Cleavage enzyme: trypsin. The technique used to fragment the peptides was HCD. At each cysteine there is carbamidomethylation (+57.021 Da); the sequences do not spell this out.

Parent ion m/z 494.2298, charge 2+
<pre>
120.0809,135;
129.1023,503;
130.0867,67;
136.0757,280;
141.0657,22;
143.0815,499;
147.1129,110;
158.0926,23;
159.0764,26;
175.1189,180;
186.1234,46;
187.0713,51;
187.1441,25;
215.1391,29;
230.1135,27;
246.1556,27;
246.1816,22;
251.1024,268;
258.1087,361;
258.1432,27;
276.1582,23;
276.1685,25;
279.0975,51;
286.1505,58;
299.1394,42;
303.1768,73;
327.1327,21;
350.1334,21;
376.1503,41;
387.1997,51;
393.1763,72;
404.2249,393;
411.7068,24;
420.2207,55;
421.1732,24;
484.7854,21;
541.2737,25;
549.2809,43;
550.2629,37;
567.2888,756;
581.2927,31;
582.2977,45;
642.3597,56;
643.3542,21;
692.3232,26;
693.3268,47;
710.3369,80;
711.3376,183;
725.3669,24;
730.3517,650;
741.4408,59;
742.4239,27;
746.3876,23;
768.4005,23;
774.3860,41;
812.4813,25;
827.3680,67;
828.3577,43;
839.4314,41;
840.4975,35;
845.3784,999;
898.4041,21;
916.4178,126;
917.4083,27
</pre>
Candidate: AADYYTQR (99%)
Modifications: none
Monoisotopic mass: 986.4458 Da
Explained intensity: 72%
Bond coverage: 7 of 7
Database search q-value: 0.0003
Ion assignments:
m/z 136.0757: imm Y
m/z 143.0815: b2
m/z 158.0926: y1-NH3
m/z 159.0764: internal AD-CO
m/z 175.1189: y1
m/z 187.0713: internal AD
m/z 230.1135: a3
m/z 251.1024: internal DY-CO
m/z 258.1087: b3
m/z 279.0975: internal DY
m/z 286.1505: y2-NH3
m/z 299.1394: internal YY-CO
m/z 303.1768: y2
m/z 327.1327: internal YY
m/z 350.1334: internal ADY
m/z 387.1997: y3-NH3
m/z 393.1763: a4
m/z 404.2249: y3
m/z 421.1732: b4
m/z 549.2809: y4-H2O
m/z 550.2629: y4-NH3
m/z 567.2888: y4
m/z 730.3517: y5
m/z 827.3680: y6-H2O
m/z 828.3577: y6-NH3
m/z 845.3784: y6
m/z 898.4041: y7-H2O
m/z 916.4178: y7